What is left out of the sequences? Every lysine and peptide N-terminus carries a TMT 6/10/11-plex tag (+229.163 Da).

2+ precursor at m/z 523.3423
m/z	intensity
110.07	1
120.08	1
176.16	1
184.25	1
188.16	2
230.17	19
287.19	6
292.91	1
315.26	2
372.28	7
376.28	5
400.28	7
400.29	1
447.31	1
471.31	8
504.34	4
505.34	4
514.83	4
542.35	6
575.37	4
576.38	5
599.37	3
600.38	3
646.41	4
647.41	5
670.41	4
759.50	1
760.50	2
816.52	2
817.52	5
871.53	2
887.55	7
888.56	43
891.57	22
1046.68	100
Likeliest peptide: GLAAGAK, very strong, 99%
Formula: C41[13C]8H86N10[15N]2O12
Calculated monoisotopic mass: 1044.6697 Da
Precursor mass error: +0.3 ppm
Explained intensity: 28%
Bonds covered: 6 of 6
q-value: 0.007
Source protein: Carbamoyl-phosphate synthase [ammonia], mitochondrial (Cps1, Q8C196)
Species: Mus musculus
Measured neutral mass: 1044.670 Da
Termini: one end was not made by the enzyme
Order taken from the database: none
Peak annotations: 230.17: whole tag | 287.19: b1 | 372.28: a2 | 376.28: y1 | 400.28: b2 | 447.31: y2 | 471.31: b3 | 504.34: y3 | 514.83: precursor-NH3++ | 542.35: b4 | 575.37: y4 | 599.37: b5 | 646.41: y5 | 670.41: b6 | 759.50: y6

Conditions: The specimen is from Mus musculus. Recorded for this sample: strain: C57BL/6J background; material: liver; tmt channels: wild type and ob/ob mouse livers. Proteolytic enzyme: trypsin. MS instrument: Orbitrap Fusion Lumos. Peaks come from MaxQuant's processed lists, in which most multiply charged fragments are given as 1+.